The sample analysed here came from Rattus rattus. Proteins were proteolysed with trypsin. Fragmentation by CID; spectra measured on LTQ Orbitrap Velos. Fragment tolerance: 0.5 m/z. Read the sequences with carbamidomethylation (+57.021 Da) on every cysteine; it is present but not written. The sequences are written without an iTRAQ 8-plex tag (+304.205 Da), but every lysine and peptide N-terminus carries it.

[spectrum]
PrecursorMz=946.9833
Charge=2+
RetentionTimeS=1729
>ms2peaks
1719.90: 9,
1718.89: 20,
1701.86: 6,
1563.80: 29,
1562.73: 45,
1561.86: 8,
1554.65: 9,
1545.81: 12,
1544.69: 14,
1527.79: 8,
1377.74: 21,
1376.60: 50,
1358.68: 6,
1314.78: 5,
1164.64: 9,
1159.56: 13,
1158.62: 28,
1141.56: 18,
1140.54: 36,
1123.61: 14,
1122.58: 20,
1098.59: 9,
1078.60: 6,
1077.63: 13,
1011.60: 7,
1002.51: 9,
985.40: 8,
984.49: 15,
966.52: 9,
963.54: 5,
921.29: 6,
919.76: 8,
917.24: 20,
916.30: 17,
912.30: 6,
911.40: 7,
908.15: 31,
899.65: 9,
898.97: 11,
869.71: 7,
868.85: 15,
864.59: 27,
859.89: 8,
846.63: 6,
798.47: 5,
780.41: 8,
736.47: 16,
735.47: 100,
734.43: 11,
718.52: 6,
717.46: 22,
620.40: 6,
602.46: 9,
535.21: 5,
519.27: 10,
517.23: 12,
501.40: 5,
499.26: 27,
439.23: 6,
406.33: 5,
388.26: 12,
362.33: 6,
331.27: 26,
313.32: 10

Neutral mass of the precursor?
Computed: 1891.952 Da. Method: (m/z − 1.00728) × 2.

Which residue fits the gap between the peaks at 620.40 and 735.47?
Here the gap is 115.07, a match for aspartate (D) with its residue mass of 115.03.

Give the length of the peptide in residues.
Its length is 14 residues.

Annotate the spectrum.
y2-H2O	313.32
y2	331.27
b1	406.33
y4-H2O	499.26
b2-H2O	501.40
y4	517.23
b2	519.27
b3-H2O	602.46
b3	620.40
b4-H2O	717.46
b4-H2O isotope	718.52
b4	735.47
b4 isotope	736.47
y7-H2O	798.47
b5-H2O	846.63
b13++	859.89
b5	864.59
b6	963.54
y9-H2O	1011.60
b7	1077.63
b7 isotope	1078.60
y10-H2O	1140.54
y10	1158.62
y10 isotope	1159.56
b8	1164.64
b10-H2O	1358.68
b10	1376.60
b10 isotope	1377.74
b12-H2O	1544.69
b12	1562.73
b12 isotope	1563.80
b13-NH3	1701.86
b13	1718.89
b13 isotope	1719.90

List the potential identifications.
1) TLTDEVNSPDADRR, probability 99%

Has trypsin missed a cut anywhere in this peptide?
Missed cleavages: 1; C-terminal to R13.